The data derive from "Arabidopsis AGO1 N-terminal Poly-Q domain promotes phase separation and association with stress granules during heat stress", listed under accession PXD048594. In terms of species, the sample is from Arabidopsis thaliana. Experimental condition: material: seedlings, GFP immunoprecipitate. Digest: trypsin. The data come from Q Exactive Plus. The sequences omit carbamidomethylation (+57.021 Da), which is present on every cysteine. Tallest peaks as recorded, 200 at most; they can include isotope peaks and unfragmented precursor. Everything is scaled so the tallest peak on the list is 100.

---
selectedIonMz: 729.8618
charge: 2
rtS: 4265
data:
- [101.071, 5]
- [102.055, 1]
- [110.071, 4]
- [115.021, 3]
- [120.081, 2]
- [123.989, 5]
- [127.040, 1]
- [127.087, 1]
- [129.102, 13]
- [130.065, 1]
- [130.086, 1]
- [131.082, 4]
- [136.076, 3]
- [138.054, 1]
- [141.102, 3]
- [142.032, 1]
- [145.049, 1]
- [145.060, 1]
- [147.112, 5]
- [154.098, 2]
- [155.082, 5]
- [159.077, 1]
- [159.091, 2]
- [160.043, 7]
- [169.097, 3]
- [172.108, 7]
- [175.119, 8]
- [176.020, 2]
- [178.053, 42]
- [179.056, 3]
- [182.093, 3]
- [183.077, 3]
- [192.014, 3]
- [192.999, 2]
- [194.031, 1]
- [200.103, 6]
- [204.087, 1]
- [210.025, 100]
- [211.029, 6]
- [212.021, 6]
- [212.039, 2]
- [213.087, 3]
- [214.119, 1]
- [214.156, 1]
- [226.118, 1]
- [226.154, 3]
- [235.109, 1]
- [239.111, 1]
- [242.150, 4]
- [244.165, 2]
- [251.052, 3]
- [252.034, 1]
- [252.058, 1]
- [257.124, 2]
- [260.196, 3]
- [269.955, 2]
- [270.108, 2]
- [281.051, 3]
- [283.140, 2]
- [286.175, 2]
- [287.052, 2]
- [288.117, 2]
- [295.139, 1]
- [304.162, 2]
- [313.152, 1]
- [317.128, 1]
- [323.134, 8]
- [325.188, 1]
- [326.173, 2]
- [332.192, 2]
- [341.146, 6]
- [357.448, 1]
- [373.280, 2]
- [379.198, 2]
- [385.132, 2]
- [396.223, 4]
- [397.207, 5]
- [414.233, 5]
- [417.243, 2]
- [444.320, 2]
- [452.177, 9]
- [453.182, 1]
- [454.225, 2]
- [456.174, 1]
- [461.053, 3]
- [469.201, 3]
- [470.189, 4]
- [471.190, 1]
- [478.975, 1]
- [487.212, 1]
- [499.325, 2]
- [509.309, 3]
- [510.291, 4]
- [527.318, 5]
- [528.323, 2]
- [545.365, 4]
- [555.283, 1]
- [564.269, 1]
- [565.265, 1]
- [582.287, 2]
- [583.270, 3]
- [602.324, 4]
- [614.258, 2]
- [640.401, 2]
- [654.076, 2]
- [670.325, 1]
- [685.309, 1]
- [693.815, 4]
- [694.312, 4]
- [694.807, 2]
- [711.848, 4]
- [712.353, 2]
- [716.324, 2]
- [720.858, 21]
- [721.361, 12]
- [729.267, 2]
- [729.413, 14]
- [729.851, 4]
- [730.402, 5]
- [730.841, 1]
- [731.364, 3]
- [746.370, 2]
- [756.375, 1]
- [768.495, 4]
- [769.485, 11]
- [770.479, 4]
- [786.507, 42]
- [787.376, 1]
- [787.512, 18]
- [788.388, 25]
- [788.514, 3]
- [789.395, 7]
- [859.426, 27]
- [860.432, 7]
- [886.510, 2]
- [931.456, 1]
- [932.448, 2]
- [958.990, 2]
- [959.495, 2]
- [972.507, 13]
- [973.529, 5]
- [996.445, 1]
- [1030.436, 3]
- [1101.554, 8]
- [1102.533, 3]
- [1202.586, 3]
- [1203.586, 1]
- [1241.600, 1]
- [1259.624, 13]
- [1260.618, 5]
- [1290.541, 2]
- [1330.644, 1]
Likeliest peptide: QAGTELAGENALER [high, 99%]
Monoisotopic mass: 1457.7110 Da | Precursor mass error: -1.4 ppm | Explained intensity: 30% | Cleavages seen: 11 of 13 | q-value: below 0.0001 | Residues the ladder does not order: G8-E9, N10-A11
Annotation: 175.119 y1+, 304.162 y2+, 417.243 y3+, 602.324 y5+, 788.388 y7+, 859.426 y8+, 972.507 y9+, 1101.554 y10+, 1202.586 y11+, 1259.624 y12+, 1330.644 y13+, 200.103 b2+, 257.124 b3+, 487.212 b5+, 1241.600 y12-H2O+, 182.093 b2-H2O+, 183.077 b2-NH3+, 239.111 b3-H2O+, 341.146 b4-NH3+, 469.201 b5-H2O+, 470.189 b5-NH3+, 582.287 b6-H2O+, 583.270 b6-NH3+, 101.071 a1+, 172.108 a2+, 720.858 p-H2O++, 242.150 internal LAG, 270.108 internal GTE-H2O, 288.117 internal GTE, 102.055 imm E, 471.190 b5-NH3+ isotope, 721.361 p-H2O++ isotope, 789.395 y7+ isotope, 860.432 y8+ isotope, 1203.586 y11+ isotope, 1260.618 y12+ isotope